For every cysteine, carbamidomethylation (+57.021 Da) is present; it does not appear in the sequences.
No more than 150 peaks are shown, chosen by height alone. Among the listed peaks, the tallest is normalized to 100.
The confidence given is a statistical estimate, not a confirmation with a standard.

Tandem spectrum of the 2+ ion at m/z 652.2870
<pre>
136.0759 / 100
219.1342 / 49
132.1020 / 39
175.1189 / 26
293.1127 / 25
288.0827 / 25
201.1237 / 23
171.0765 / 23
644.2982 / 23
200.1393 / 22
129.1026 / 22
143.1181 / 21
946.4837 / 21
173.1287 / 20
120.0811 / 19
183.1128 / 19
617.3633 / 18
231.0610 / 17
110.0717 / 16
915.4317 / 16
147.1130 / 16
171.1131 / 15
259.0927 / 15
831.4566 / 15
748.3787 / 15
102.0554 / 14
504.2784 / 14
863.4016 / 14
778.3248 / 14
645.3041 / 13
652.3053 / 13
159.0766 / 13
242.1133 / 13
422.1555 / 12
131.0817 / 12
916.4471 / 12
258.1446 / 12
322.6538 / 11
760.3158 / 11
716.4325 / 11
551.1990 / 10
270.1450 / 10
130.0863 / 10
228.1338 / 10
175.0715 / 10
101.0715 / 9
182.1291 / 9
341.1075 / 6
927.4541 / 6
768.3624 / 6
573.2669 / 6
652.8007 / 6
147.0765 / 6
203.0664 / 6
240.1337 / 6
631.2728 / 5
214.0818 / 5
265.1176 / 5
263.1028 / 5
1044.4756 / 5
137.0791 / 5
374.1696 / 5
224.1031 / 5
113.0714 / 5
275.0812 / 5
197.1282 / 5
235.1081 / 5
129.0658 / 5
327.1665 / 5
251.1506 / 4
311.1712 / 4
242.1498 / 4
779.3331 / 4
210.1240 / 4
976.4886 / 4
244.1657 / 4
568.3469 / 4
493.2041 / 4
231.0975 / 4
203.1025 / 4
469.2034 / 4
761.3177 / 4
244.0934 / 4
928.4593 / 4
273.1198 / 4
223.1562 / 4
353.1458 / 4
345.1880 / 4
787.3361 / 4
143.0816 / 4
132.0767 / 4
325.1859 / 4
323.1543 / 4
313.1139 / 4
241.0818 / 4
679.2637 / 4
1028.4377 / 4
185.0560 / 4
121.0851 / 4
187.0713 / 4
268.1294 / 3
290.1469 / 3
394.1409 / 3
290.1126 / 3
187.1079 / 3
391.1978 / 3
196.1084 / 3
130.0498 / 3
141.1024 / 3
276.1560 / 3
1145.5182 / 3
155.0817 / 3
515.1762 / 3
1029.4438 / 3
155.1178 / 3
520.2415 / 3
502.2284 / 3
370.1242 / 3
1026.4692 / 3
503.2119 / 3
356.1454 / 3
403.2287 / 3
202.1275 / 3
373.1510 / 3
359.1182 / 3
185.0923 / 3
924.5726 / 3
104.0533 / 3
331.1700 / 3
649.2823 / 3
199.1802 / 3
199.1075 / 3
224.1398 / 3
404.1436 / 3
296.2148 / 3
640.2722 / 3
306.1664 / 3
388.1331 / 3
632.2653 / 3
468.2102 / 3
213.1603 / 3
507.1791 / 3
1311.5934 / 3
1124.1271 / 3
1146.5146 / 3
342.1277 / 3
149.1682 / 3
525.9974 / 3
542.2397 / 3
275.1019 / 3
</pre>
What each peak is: [(132.1020, "y1"), (219.1342, "y2"), (306.1664, "y3"), (228.1338, "b2"), (391.1978, "b3"), (520.2415, "b4"), (649.2823, "b5"), (778.3248, "b6"), (201.1237, "y2-H2O"), (210.1240, "b2-H2O"), (374.1696, "b3-NH3"), (502.2284, "b4-H2O"), (503.2119, "b4-NH3"), (631.2728, "b5-H2O"), (760.3158, "b6-H2O"), (101.0715, "a1"), (200.1393, "a2"), (370.1242, "int EEE-H2O"), (388.1331, "int EEE"), (404.1436, "int YEE-H2O"), (422.1555, "int YEE"), (551.1990, "int YEEE"), (102.0554, "E immonium"), (136.0759, "Y immonium"), (137.0791, "Y immonium isotope"), (202.1275, "y2-H2O isotope"), (761.3177, "b6-H2O isotope"), (779.3331, "b6 isotope")]
Putative peptide: QVYEEEYGSSL (0.98)
Modifications: none; Elemental formula: C57H82N12O23; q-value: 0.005; Species: Homo sapiens; Peptide ends: one end was not made by the enzyme; Order not shown by the fragments: Q1-V2, Y7-G8

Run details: The sample was sourced from Homo sapiens. The peptides come from proteins digested with trypsin. Spectra were acquired by HCD fragmentation; the instrument was Q Exactive HF.